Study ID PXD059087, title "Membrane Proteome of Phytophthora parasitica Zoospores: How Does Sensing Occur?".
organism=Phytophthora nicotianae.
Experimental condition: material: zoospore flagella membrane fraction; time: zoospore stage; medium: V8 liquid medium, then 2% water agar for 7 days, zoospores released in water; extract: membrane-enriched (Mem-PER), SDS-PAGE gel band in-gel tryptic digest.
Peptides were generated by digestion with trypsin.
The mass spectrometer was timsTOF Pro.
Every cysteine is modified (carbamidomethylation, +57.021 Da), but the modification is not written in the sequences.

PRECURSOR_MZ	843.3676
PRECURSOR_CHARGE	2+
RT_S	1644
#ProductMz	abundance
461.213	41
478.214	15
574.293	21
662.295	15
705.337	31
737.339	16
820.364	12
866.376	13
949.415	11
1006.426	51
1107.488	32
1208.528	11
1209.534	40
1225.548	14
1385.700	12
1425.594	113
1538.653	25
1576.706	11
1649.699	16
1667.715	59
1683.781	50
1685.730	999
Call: FLGCTTGEDMLGNDR
Probability: 99%
Modifications: only the fixed ones
Precursor mass error: +1.3 ppm
Bond coverage: 10 of 14
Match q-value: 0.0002
Residues whose order the peaks leave open: G3-C4, G12-R15
Fragment ions:
| m/z | ion |
|---|---|
| 1685.73 | precursor |
| 1425.59 | y13 |
| 1006.43 | y9 |
| 461.21 | y4 |
| 1107.49 | y10 |
| 705.34 | y6 |
| 1538.65 | y14 |
| 574.29 | y5 |
| 737.34 | b7 |
| 478.21 | b4 |
| 662.30 | b6-H2O |
| 1225.55 | b11 |
| 866.38 | b8 |
| 820.36 | y7 |
| 1208.53 | y11 |
| 949.42 | y8 |